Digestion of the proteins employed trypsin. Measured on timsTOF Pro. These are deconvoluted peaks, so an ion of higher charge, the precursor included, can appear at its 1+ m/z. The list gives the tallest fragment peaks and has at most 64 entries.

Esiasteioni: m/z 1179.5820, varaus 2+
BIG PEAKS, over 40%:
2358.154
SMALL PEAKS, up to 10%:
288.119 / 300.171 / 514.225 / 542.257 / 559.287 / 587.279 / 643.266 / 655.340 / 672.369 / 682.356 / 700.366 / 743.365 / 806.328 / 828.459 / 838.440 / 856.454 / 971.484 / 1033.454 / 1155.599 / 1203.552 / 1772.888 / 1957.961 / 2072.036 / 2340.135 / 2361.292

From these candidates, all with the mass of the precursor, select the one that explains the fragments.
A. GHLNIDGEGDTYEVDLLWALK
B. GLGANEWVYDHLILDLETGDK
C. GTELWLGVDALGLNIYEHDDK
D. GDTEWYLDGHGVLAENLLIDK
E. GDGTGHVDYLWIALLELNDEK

The answer is GTELWLGVDALGLNIYEHDDK, option C. The counts of b and y ions that match are 0 for A, 1 for B, 12 for C, 0 for D and 1 for E.

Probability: 99%
Interpreted peaks:
* 288.119 = b3
* 514.225 = y4
* 559.287 = a5
* 587.279 = b5
* 643.266 = y5
* 672.369 = a6
* 682.356 = b6-H2O
* 700.366 = b6
* 806.328 = y6
* 828.459 = a8
* 838.440 = b8-H2O
* 856.454 = b8
* 971.484 = b9
* 1033.454 = y8
* 1155.599 = b11
* 1203.552 = y10
* 1957.961 = y17
* 2358.154 = parent